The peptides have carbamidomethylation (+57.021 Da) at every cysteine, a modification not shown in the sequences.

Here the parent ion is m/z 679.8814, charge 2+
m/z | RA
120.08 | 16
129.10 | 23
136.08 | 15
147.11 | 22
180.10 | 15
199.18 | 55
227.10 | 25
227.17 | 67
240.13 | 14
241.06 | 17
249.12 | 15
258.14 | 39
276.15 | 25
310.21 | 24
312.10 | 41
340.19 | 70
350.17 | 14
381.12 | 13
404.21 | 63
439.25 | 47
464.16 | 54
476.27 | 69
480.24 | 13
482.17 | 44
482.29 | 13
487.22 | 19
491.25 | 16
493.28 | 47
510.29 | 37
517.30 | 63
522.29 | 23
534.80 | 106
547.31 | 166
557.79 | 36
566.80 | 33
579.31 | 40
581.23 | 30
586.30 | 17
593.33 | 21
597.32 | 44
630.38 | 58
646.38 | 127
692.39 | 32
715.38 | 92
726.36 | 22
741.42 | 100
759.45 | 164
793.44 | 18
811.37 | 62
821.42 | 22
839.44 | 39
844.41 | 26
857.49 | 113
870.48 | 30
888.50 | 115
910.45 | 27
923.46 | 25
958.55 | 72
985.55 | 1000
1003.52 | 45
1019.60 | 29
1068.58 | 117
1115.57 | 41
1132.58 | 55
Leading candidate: LLM[Oxidation]PELVASIEK [99%]
Mods: oxidation on M3
Chemical formula: C61H107N13O19S
Monoisotopic mass: 1357.7527 Da
Error: -3.3 ppm
Intensity explained: 63%
Backbone bonds with an ion: 9 of 11
Source protein: Malate dehydrogenase (PPAR00522_LOCUS17819, A0A6U0Y689)
Order taken from the database: S9-I10
Identified fragments:
129.10,y1-H2O
147.11,y1
199.18,a2
227.10,internal PE
227.17,b2
258.14,y2-H2O
276.15,y2
310.21,b3-CH4SO
340.19,internal PEL
439.25,internal PELV
476.27,y4
487.22,internal LM[Oxidation]PE
493.28,y9 2+
510.29,internal PELVA
534.80,y10-CH4SO 2+
547.31,y5
557.79,y10-H2O 2+
566.80,y10 2+
597.32,internal PELVAS
646.38,y6
759.45,y7
870.48,y8-H2O
888.50,y8
985.55,y9
1115.57,y10-NH3
1132.58,y10

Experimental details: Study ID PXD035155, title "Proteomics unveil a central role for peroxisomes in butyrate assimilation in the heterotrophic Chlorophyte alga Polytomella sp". Sample origin: Polytomella sp. SAG 198.80. Recorded for this sample: strain: SAG 198.80; material: cells; medium: HBP medium with butyrate (1 gC/L); time: exponential growth phase. Protease: trypsin. Tandem mass spectra were obtained on Q Exactive HF.